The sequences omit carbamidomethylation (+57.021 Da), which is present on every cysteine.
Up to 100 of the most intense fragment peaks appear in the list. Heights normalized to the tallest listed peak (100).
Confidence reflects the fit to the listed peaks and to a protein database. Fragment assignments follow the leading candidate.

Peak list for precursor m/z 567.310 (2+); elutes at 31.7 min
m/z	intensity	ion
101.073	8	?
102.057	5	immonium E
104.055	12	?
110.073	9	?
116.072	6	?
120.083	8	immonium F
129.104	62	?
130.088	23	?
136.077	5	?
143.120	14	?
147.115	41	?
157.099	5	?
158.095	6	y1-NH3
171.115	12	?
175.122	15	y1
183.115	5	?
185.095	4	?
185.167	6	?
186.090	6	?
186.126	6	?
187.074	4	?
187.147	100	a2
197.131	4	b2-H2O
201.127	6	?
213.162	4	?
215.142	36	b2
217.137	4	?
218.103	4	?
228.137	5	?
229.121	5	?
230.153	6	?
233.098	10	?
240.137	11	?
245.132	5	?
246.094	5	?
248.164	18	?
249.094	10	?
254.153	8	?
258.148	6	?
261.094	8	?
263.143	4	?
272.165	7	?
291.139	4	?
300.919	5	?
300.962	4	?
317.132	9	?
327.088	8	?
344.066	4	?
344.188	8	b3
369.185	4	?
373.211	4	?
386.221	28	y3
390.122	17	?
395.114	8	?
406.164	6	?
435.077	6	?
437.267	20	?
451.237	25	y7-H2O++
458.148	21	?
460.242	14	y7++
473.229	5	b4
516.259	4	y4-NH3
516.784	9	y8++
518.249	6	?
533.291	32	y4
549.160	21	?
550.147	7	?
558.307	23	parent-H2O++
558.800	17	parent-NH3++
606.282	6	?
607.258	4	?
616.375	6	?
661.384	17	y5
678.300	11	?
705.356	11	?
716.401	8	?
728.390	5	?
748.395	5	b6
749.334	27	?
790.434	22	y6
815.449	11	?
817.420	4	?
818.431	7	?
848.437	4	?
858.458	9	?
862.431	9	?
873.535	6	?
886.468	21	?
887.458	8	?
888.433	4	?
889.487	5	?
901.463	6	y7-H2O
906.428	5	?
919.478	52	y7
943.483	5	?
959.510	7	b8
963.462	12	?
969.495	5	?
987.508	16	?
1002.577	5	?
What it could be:
#1 TIEEKFPNR, 99%
Modifications: none | Chemical formula: C50H80N14O16 | Calculated mass: 1132.5877 Da | Matched intensity: 38% | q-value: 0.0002 | From protein: GNAT family N-acetyltransferase (RAK27_05800, A0AAW9JS96) | Location: 97-105 | Protein's organism: Carnobacterium maltaromaticum | Precursor neutral mass: 1132.605 Da | Order taken from the database: P7-N8

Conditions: Sample conditions: material: bacterial cells; medium: meat simulation medium; time: exponential growth phase. Protease used: trypsin. The mass spectrometer used was Q Exactive HF-X, with HCD as the fragmentation method.